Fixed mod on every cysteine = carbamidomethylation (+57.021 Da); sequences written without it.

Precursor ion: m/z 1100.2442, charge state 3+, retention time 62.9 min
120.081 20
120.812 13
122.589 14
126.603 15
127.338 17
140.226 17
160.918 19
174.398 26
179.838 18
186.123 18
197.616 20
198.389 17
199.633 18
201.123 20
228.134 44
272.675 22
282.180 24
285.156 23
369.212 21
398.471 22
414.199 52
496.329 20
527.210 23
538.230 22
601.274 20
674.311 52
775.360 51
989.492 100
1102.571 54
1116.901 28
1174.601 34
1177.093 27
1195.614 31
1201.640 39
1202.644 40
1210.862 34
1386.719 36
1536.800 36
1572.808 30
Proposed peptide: VQGEIPENADLKTLVGNGYVVITITPSEGER, probability 0.90
Modifications: none | Chemical formula: C144H236N38O50 | Calculated mass: 3297.7093 Da | Precursor error: +0.5 ppm | Explained intensity: 45% | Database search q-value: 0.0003 | From protein: 33 kDa chaperonin (hslO, P0A6Y7) | Organism: Escherichia coli | Order not shown by the fragments: V1-Q2, P6-V20, T23-I24, P26-R31
Marked peaks: 228.134 [b2], 285.156 [b3], 414.199 [b4], 527.210 [internal PENAD], 674.311 [y6], 775.360 [y7], 989.492 [y9], 1102.571 [y10], 1201.640 [y11], 1202.644 [y11 13C], 1386.719 [y26++]

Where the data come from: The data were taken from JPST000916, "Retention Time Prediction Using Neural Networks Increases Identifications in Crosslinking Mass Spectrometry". The analysed material came from Escherichia coli. E. coli K-12 lysate SEC-fractionated, crosslinked with DSS, pooled, reduced/alkylated, LysC/trypsin digested, SCX and hSAX fractionated; nano-RP C18 50 cm LC, Q Exactive HF (or Fusion Lumos), top10 stepped-HCD, precursors z=3-6. Sample details: material: Fanconi anaemia monoubiquitin ligase complex; extract: SCX fractionation; fraction: SCX 25 to 28. Proteins were digested with trypsin.